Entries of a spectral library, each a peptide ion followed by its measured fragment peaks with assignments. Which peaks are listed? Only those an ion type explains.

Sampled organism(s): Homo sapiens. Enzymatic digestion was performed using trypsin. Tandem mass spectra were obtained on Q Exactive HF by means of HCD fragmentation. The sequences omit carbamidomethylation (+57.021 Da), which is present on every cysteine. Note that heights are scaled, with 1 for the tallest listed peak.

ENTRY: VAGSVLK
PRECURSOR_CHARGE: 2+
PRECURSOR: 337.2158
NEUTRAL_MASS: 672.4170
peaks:
    (129.103 0.533) (y1-H2O)
    (130.087 0.348) (y1-NH3)
    (143.118 0.136) (a2)
    (147.113 0.608) (y1)
    (200.140 0.203) (a3)
    (228.135 0.191) (b3)
    (260.197 0.108) (y2)
    (287.171 0.165) (a4)
    (297.156 0.186) (b4-H2O)
    (315.166 1.000) (b4)
    (359.266 0.126) (y3)
    (414.235 0.130) (b5)
    (574.356 0.223) (y6)
Probability correct: 90%